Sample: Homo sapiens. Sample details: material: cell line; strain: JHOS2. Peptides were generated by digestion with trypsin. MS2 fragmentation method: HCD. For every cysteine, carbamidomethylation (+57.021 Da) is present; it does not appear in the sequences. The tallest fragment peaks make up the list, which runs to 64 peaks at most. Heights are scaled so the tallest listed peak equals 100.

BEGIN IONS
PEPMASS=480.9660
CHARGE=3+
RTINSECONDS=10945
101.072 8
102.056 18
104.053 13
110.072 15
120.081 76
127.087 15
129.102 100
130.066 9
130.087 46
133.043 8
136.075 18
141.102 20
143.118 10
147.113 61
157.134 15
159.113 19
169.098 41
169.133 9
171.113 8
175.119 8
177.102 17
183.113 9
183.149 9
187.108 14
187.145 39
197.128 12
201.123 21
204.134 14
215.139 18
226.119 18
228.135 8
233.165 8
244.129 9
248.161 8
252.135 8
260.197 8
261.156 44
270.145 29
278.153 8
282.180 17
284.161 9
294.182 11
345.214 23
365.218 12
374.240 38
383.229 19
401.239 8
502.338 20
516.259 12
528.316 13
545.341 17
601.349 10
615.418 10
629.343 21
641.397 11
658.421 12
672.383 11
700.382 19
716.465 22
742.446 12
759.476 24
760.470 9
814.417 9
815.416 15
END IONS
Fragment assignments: 147.113 y1 +K, 204.134 y2 +G, 261.156 y3 +G, 374.240 y4 +L, 545.341 y5 +K[Carbamyl], 658.421 y6 +L, 759.476 y7 +T, 187.108 b2 +VS, 401.239 b4 +TL, 129.102 y1-H2O, 130.087 y1-NH3, 244.129 y3-NH3, 528.316 y5-NH3, 641.397 y6-NH3, 742.446 y7-NH3, 169.098 b2-H2O, 270.145 b3-H2O, 383.229 b4-H2O, 159.113 a2, 228.135 int. LGG, 282.180 int. LPA
Best candidate: VSTLPAITLK[Carbamyl]LGGK
Certainty: 0.99
Precursor error: +3.5 ppm
Share of listed intensity explained: 46%
Taxon: Homo sapiens
Observed mass: 1439.876 Da
Residues whose order the peaks leave open: V1-S2, T3-L4, P5-I7